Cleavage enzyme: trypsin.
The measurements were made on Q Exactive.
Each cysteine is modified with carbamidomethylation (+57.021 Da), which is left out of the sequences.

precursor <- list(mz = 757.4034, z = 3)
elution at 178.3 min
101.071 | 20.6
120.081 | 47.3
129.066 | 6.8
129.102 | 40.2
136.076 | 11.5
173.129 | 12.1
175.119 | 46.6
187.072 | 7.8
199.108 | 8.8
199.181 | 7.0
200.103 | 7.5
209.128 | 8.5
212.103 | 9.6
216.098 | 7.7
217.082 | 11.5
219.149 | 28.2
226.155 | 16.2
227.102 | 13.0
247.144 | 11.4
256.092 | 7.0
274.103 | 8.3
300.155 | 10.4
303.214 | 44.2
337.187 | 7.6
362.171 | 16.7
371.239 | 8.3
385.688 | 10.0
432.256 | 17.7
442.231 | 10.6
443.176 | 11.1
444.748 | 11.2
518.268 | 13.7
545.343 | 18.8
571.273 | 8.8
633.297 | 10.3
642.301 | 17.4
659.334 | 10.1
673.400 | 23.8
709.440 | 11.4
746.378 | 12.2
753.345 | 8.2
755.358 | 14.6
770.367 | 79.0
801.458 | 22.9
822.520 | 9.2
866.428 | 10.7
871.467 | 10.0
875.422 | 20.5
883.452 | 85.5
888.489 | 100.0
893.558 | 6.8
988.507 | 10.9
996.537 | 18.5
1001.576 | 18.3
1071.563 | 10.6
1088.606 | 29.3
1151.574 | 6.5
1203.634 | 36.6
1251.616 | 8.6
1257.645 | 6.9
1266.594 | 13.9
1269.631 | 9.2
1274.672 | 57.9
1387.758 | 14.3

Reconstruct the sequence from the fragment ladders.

Precursor m/z 757.4034 at 3+ works out to 2269.188 Da neutral mass.

From a start of water plus a proton (19.018), the y ions read from the C-terminal end:
y1 175.119: +156.101 = R
y2 303.214: +128.095 = K
y3 432.256: +129.042 = E
y4 545.343: +113.087 = L/I
y5 673.400: +128.057 = Q
y6 801.458: +128.058 = Q
y7 888.489: +87.031 = S
y8 1001.576: +113.087 = L/I
y9 1088.606: +87.030 = S
y10 1203.634: +115.028 = D
y11 1274.672: +71.038 = A
y12 1387.758: +113.086 = L/I
MH+ - last y ion: 882.44 = residues not identified by this step

The b series goes from the N-terminus, and its starting value is a proton (1.007):
b2 226.155: +225.148 = a gap that may be K + P (this step gives no order)
b 571.273: +345.118 = residues not identified by this step
b 770.367: +199.094 = a gap that may be A + Q (this step gives no order)
b 883.452: +113.085 = L/I
b 996.537: +113.085 = L/I
b 1269.631: +273.094 = a gap that may be S + W (this step gives no order)

These singly charged ions give only part of the sequence: <gap 225.148><gap 345.118><gap 199.094>LLADSLSQQLEKR. L is written for L/I.

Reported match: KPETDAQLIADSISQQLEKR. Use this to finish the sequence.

KP weighs 225.148, for the gap of 225.148.
ETD weighs 345.117, for the gap of 345.118.
AQ weighs 199.096, for the gap of 199.094.
Its calculated mass is 2269.191 Da, and the precursor gives 2269.188.

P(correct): 99%
Interpreted peaks: 101.071 [Q immonium] | 175.119 [y1] | 187.072 [internal-DA] | 199.108 [internal-PE-CO] | 200.103 [internal-AQ] | 209.128 [b2-NH3] | 216.098 [internal-SQ] | 217.082 [internal-TD] | 226.155 [b2] | 227.102 [internal-PE] | 256.092 [internal-ADS-H2O] | 274.103 [internal-ADS] | 300.155 [internal-IAD] | 303.214 [y2] | 337.187 [b3-H2O] | 385.688 [b7 2+] | 432.256 [y3] | 442.231 [b8 2+] | 443.176 [internal-PETD] | 444.748 [y7 2+] | 545.343 [y4] | 571.273 [b5] | 673.400 [y5] | 753.345 [b7-NH3] | 770.367 [b7] | 801.458 [y6] | 866.428 [b8-NH3] | 871.467 [y7-NH3] | 883.452 [b8] | 888.489 [y7] | 996.537 [b9] | 1001.576 [y8] | 1071.563 [y19 2+] | 1088.606 [y9] | 1203.634 [y10] | 1251.616 [b12-H2O] | 1257.645 [y11-NH3] | 1269.631 [b12] | 1274.672 [y11] | 1387.758 [y12]